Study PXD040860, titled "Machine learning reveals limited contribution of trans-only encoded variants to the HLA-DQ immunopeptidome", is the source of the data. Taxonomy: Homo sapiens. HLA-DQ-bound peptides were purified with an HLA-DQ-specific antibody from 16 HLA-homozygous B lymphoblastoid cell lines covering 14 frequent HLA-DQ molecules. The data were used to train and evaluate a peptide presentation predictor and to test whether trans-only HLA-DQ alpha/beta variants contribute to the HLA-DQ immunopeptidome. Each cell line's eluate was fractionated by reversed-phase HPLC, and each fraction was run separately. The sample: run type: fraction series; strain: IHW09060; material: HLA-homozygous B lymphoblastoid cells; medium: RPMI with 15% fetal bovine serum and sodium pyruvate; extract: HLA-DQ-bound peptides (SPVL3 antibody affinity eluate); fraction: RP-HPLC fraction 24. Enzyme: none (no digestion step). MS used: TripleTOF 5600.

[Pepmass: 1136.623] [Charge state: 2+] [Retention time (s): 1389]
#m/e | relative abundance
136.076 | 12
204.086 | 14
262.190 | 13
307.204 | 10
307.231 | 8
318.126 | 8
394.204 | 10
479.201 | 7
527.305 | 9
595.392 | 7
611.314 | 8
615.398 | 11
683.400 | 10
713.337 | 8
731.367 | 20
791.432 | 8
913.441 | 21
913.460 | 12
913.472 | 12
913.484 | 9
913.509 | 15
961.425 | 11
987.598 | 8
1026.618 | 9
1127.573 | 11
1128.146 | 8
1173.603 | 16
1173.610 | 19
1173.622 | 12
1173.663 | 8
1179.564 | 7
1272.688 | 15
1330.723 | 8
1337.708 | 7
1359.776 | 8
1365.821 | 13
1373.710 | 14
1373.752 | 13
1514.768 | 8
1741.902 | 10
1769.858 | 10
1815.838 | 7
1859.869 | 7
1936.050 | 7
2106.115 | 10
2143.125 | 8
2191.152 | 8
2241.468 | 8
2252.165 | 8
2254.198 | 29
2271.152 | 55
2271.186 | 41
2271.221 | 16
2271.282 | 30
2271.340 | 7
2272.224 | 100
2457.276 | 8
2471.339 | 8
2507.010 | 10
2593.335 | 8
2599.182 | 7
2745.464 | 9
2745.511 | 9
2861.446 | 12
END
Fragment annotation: b3-H2O at 307.204 | b5 at 527.305 | b7 at 683.400 | y7 at 913.460 | precursor-H2O 2+ at 1127.573 | y9 at 1173.603 | y10 at 1272.688 | b13 at 1359.776 | y11 at 1373.710 | b16 at 1741.902
Putative peptide: KPVTTGVSETVFLPREDHLF
ID confidence: probable
Modified residues: none
Chemical formula: C104H162N26O31
Calculated monoisotopic mass: 2271.1899 Da
Bond coverage: 7 of 19
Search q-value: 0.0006
Protein match: HLA class II histocompatibility antigen, DR alpha chain (HLA-DRA, P01903)
Residues the ladder does not order: K1-T5, G6-V7, S8-E9, F12-L13, P14-E16, D17-F20